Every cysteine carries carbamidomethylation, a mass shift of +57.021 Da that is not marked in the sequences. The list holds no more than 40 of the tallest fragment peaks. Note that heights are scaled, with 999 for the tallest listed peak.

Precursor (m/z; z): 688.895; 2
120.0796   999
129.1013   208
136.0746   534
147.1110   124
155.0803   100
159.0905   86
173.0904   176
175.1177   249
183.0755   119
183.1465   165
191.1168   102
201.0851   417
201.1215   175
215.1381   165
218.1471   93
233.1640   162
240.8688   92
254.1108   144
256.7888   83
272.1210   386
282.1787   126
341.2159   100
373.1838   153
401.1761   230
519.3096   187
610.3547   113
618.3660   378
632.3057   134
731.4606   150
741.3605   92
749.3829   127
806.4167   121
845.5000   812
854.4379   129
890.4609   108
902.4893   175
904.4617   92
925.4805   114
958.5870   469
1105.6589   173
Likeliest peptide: EAAFINLVTTVAK (prob. 0.99)
Modifications: none | Formula: C63H105N15O19 | Bond coverage: 8 of 12 | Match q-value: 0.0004
Ions assigned:
* 120.08 = F immonium
* 845.50 = y8
* 958.59 = y9
* 201.09 = b2
* 272.12 = b3
* 401.18 = b4-H2O
* 129.10 = y1-H2O
* 519.31 = y5
* 173.09 = a2
* 201.12 = y2-NH3
* 1105.66 = y10
* 731.46 = y7
* 254.11 = b3-H2O
* 147.11 = y1
* 183.08 = b2-H2O
* 341.22 = INL internal
* 218.15 = y2

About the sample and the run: Proteins were cut into peptides with trypsin. These are HCD spectra acquired on Orbitrap Exploris 480.